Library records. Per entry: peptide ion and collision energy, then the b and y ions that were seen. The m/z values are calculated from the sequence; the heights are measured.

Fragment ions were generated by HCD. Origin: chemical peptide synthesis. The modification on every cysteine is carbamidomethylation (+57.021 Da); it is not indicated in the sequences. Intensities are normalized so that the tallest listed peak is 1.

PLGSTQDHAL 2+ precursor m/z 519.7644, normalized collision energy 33
132.102 / 0.09 [y1]
203.139 / 0.06 [y2]
211.144 / 0.33 [b2]
268.166 / 0.09 [b3]
340.198 / 0.21 [y3]
355.198 / 0.04 [b4]
418.698 / 0.29 [b8^2]
454.217 / 0.12 [b9^2]
455.225 / 0.13 [y4]
456.245 / 0.03 [b5]
583.283 / 0.07 [y5]
684.331 / 0.11 [y6]
699.331 / 0.14 [b7]
771.363 / 0.11 [y7]
828.385 / 1.00 [y8]
836.390 / 0.04 [b8]
941.469 / 0.55 [y9]

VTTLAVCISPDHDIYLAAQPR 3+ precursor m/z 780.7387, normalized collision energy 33
175.119 / 0.10 [y1]
201.123 / 0.50 [b2]
272.172 / 0.30 [y2]
302.171 / 0.15 [b3]
400.230 / 0.16 [y3]
415.255 / 0.08 [b4]
471.267 / 0.32 [y4]
486.292 / 0.20 [b5]
542.305 / 0.54 [y5]
585.361 / 0.04 [b6]
592.315 / 0.34 [y10^2]
649.828 / 0.05 [y11^2]
655.389 / 0.39 [y6]
698.354 / 0.68 [y12^2]
741.870 / 0.90 [y13^2]
798.412 / 0.28 [y14^2]
818.452 / 0.64 [y7]
878.428 / 1.00 [y15^2]
927.962 / 0.91 [y16^2]
931.536 / 0.35 [y8]
963.481 / 0.99 [y17^2]
1020.023 / 0.25 [y18^2]
1046.563 / 0.36 [y9]
1070.546 / 0.33 [y19^2]
1121.070 / 0.10 [y20^2]
1183.622 / 0.24 [y10]
1298.649 / 0.09 [y11]
1395.702 / 0.59 [y12]
1482.734 / 0.41 [y13]
1595.818 / 0.12 [y14]
1755.848 / 0.07 [y15]

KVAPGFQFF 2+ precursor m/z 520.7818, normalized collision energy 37
166.086 / 1.00 [y1]
227.145 / 0.01 [b5^2]
228.171 / 0.03 [b2]
299.208 / 0.30 [b3]
300.679 / 0.01 [b6^2]
313.155 / 0.33 [y2]
453.282 / 0.44 [b5]
600.350 / 0.33 [b6]
728.409 / 0.31 [b7]
742.356 / 0.08 [y6]
875.477 / 0.06 [b8]

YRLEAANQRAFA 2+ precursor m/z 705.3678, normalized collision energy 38
237.123 / 0.39 [y2]
308.160 / 0.02 [y3]
320.172 / 0.54 [b2]
352.690 / 0.04 [b6^2]
409.711 / 0.10 [b7^2]
433.256 / 0.10 [b3]
464.262 / 0.13 [y4]
473.741 / 0.07 [b8^2]
551.791 / 0.88 [b9^2]
562.298 / 0.52 [b4]
587.310 / 0.14 [b10^2]
592.320 / 0.15 [y5]
623.836 / 0.18 [y11^2]
633.336 / 0.33 [b5]
660.844 / 0.12 [b11^2]
704.373 / 0.51 [b6]
706.363 / 0.31 [y6]
777.400 / 0.58 [y7]
818.416 / 0.54 [b7]
848.437 / 0.90 [y8]
946.474 / 0.23 [b8]
977.480 / 0.63 [y9]
1090.564 / 1.00 [y10]

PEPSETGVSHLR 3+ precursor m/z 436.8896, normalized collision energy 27
175.119 / 0.05 [y1]
213.135 / 0.02 [y3^2]
227.103 / 0.33 [b2]
256.651 / 0.07 [y4^2]
288.203 / 0.03 [y2]
306.185 / 0.02 [y5^2]
334.696 / 0.04 [y6^2]
385.219 / 0.05 [y7^2]
411.187 / 0.01 [b4]
425.262 / 0.07 [y3]
449.741 / 0.02 [y8^2]
493.257 / 0.10 [y9^2]
511.233 / 0.01 [b10^2]
512.294 / 0.32 [y4]
540.230 / 0.03 [b5]
541.783 / 1.00 [y10^2]
606.304 / 0.02 [y11^2]
611.362 / 0.06 [y5]
641.278 / 0.01 [b6]
668.384 / 0.20 [y6]
698.299 / 0.06 [b7]
769.432 / 0.15 [y7]
898.474 / 0.10 [y8]
985.506 / 0.16 [y9]

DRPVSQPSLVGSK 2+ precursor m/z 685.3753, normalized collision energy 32
147.113 / 0.37 [y1]
234.145 / 0.43 [y2]
272.135 / 0.32 [b2]
291.166 / 0.91 [y3]
342.177 / 0.04 [b6^2]
390.235 / 0.44 [y4]
390.704 / 0.05 [b7^2]
434.220 / 0.16 [b8^2]
468.257 / 0.11 [b4]
490.762 / 0.05 [b9^2]
503.319 / 0.09 [y5]
540.296 / 0.05 [b10^2]
549.811 / 0.08 [y11^2]
555.289 / 0.08 [b5]
568.807 / 0.03 [b11^2]
590.351 / 0.03 [y6]
612.323 / 0.01 [b12^2]
627.862 / 1.00 [y12^2]
683.347 / 0.56 [b6]
687.404 / 0.33 [y7]
780.400 / 0.02 [b7]
815.462 / 0.01 [y8]
867.432 / 0.27 [b8]
902.494 / 0.13 [y9]
980.516 / 0.56 [b9]
1001.563 / 0.02 [y10]
1079.584 / 0.45 [b10]
1098.615 / 0.28 [y11]
1136.606 / 0.27 [b11]
1223.638 / 0.14 [b12]

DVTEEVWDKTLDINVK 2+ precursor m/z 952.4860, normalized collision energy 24
147.113 / 0.26 [y1]
215.103 / 0.11 [b2]
246.181 / 0.24 [y2]
316.150 / 0.08 [b3]
360.224 / 0.51 [y3]
445.193 / 0.18 [b4]
473.308 / 1.00 [y4]
574.235 / 0.72 [b5]
588.335 / 0.22 [y5]
616.338 / 0.06 [y10^2]
665.872 / 0.17 [y11^2]
673.304 / 0.65 [b6]
701.419 / 0.16 [y6]
716.336 / 0.25 [b12^2]
730.393 / 0.31 [y12^2]
772.878 / 0.12 [b13^2]
794.914 / 0.10 [y13^2]
802.467 / 0.34 [y7]
829.899 / 0.22 [b14^2]
845.438 / 0.65 [y14^2]
859.383 / 0.22 [b7]
879.433 / 0.38 [b15^2]
894.973 / 0.36 [y15^2]
930.562 / 0.44 [y8]
974.410 / 0.17 [b8]
1045.589 / 0.55 [y9]
1102.505 / 0.09 [b9]
1203.553 / 0.12 [b10]
1231.668 / 0.88 [y10]
1316.637 / 0.23 [b11]
1330.737 / 0.45 [y11]
1431.664 / 0.93 [b12]
1459.779 / 0.11 [y12]
1544.748 / 0.19 [b13]
1658.791 / 0.18 [b14]
1757.859 / 0.09 [b15]